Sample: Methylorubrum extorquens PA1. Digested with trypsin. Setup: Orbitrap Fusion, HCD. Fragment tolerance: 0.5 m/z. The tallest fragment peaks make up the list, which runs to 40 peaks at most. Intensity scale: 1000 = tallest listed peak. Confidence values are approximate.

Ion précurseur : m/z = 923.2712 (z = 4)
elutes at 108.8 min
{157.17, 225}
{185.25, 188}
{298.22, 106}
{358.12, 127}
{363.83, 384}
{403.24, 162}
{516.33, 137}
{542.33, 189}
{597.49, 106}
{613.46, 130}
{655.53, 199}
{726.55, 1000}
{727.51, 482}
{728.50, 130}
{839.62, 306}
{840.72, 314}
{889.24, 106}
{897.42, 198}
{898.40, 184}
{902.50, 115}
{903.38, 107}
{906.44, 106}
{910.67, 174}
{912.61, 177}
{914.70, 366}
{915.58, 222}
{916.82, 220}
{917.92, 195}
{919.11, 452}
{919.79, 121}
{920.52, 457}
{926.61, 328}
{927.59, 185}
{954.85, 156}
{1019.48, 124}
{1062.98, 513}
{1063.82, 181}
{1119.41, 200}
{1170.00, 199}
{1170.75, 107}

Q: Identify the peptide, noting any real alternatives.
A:
- AILEDIAILTNGQTISEDLGIKLENVSLPLLGQAK, almost certain, 99%

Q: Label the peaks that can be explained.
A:
m/z 157.17: a2
m/z 185.25: b2
m/z 298.22: b3
m/z 363.83: y7^2 or b7^2
m/z 403.24: y4
m/z 516.33: y5
m/z 542.33: b5
m/z 655.53: b6
m/z 726.55: y7 or b7
m/z 839.62: y8 or b8
m/z 840.72: y16^2
m/z 897.42: y17^2
m/z 919.11: precursor-18^4
m/z 926.61: y9
m/z 927.59: y9 13C
m/z 954.85: y18^2
m/z 1019.48: y19^2
m/z 1062.98: y20^2
m/z 1119.41: y21^2
m/z 1170.00: y22^2

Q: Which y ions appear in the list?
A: y4, y5, y9, y16, y17, y18, y19, y20, y21 and y22.

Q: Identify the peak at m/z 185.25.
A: mz=185.25; ion=b2; description=the first 2 residues (AI), charge 1+

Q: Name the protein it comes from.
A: Uncharacterized protein (TK0001_2382, A0A2N9ANQ1), residues 83 to 117; it is shared, with other genes numbering 1.